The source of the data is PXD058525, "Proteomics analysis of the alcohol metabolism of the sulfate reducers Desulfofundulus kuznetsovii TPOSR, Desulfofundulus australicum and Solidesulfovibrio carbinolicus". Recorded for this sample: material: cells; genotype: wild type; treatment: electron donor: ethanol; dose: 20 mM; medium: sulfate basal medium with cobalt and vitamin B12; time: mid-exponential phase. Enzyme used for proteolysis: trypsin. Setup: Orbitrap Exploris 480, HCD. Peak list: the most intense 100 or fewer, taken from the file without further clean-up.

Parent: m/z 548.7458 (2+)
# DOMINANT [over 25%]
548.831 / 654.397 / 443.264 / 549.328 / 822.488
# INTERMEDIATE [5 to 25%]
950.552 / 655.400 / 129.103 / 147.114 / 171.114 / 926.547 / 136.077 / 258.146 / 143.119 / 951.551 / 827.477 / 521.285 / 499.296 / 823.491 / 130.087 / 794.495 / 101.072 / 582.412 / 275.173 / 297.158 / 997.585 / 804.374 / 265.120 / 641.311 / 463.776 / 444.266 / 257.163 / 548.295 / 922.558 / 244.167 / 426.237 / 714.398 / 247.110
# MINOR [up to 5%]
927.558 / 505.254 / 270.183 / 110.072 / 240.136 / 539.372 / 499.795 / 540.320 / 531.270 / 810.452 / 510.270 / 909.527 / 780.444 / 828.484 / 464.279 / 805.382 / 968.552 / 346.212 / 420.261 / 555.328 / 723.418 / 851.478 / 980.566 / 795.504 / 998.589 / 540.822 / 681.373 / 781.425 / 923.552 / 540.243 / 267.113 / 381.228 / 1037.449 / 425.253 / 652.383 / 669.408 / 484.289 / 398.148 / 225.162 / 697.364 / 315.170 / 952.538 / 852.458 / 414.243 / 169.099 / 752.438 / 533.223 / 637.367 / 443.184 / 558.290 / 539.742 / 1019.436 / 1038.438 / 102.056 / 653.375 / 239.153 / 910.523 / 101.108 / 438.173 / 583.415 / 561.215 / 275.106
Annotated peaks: 147.114 = y1, 244.167 = y2, 381.228 = y3, 510.270 = y4, 641.311 = y5, 804.374 = y6, 129.103 = y1-H2O, 130.087 = y1-NH3, 275.106 = b2-H2O, 438.173 = b3-H2O, 102.056 = a1, 265.120 = a2, 539.742 = precursor-H2O^2, 101.108 = imm. K, 110.072 = imm. H, 136.077 = imm. Y, 805.382 = y6+i
Interpretation: EYYMEHPK [90%]
Molecular formula: C50H69N11O15S
Backbone bonds with an ion: 6 of 7
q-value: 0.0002
Precursor neutral mass: 1095.477 Da
Order not fixed by the main ion series: E1-Y2
Another precursor seems to contribute: VAVLRDPAQK, 2+, precursor 548.83. Ions: 171.114 = b2, 270.183 = b3, 275.173 = y2, 346.212 = y3, 443.264 = y4, 539.372 = b5, 558.290 = y5, 654.397 = b6, 714.398 = y6, 822.488 = b8, 827.477 = y7, 926.547 = y8, 950.552 = b9, 997.585 = y9